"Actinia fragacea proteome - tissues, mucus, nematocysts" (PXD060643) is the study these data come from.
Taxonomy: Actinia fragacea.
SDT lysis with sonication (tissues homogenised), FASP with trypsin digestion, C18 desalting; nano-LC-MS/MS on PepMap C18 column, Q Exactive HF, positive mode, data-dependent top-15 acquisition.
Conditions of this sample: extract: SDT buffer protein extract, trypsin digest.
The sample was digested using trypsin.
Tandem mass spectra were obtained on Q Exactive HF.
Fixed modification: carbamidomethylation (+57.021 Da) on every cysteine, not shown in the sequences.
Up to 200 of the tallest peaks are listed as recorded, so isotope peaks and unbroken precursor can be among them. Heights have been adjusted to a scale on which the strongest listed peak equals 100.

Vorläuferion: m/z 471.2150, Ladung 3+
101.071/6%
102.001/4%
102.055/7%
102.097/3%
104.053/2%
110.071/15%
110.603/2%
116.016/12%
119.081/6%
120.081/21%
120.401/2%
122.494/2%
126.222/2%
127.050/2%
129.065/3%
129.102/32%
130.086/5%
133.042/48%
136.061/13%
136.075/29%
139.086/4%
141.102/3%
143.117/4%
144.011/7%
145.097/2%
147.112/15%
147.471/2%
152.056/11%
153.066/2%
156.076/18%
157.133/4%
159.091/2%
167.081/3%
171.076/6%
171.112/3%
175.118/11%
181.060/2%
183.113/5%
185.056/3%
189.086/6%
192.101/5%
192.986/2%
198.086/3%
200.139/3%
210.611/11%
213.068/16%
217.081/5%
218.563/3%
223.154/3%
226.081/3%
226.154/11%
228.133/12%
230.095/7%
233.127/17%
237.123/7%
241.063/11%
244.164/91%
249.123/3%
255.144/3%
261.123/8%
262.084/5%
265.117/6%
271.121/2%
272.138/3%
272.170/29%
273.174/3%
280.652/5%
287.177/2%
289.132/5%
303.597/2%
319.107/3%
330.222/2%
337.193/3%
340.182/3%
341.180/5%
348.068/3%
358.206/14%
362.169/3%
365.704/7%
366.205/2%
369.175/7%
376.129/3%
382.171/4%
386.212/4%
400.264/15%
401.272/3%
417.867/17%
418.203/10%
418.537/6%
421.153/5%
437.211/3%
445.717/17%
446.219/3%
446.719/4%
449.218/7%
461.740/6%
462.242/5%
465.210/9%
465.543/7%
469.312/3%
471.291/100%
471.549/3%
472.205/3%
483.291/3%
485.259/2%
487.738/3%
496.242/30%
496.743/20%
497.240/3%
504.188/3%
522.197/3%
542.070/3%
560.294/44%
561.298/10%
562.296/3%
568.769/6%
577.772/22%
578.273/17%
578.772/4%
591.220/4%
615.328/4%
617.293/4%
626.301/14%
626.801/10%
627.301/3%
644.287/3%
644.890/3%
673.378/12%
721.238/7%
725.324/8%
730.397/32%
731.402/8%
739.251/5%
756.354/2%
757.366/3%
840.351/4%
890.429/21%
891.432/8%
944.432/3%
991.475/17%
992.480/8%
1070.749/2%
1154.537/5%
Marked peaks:
m/z 175.118: y1 +R
m/z 272.170: y2 +P
m/z 400.264: y3 +K
m/z 560.294: y4 +C
m/z 280.652: y4++
m/z 673.378: y5 +L
m/z 337.193: y5++
m/z 730.397: y6 +G
m/z 365.704: y6++
m/z 890.429: y7 +C
m/z 445.717: y7++
m/z 991.475: y8 +T
m/z 496.242: y8++
m/z 1154.537: y9 +Y
m/z 577.772: y9++
m/z 626.301: y10++ +P
m/z 417.867: y10+++
m/z 421.153: b3 +CPY
m/z 522.197: b4 +T
m/z 739.251: b6 +CG
m/z 255.144: y2-NH3
m/z 272.138: y4-NH3++
m/z 568.769: y9-H2O++
m/z 617.293: y10-H2O++
m/z 504.188: b4-H2O
m/z 721.238: b6-H2O
m/z 133.042: a1
m/z 230.095: a2
m/z 465.210: precursor-H2O+++
m/z 143.117: int GL-CO
m/z 171.112: int GL
m/z 226.154: int KP
m/z 233.127: int PY-CO
m/z 237.123: int YT-CO
m/z 261.123: int PY
m/z 262.084: int TC
m/z 265.117: int YT
m/z 289.132: int CK
m/z 319.107: int TCG
m/z 362.169: int PYT
m/z 136.075: immonium Y
m/z 273.174: y2 13C
m/z 366.205: y6++ 13C
m/z 401.272: y3 13C
m/z 418.203: y10+++ 13C
m/z 418.537: y10+++ 13C2
m/z 446.219: y7++ 13C
m/z 465.543: precursor-H2O+++ 13C
m/z 496.743: y8++ 13C
m/z 497.240: y8++ 13C2
m/z 561.298: y4 13C
m/z 578.273: y9++ 13C
m/z 578.772: y9++ 13C2
m/z 626.801: y10++ 13C
m/z 627.301: y10++ 13C2
m/z 731.402: y6 13C
m/z 891.432: y7 13C
m/z 992.480: y8 13C
Peptide call: CPYTCGLCKPR
Probability: 0.99
Error: +1.8 ppm | Bond coverage: 10 of 10 | From protein: Uncharacterized protein LOC116287298 isoform X1 (LOC116287298, A0A6P8H078) | Location: 121-131 | Order taken from the database: none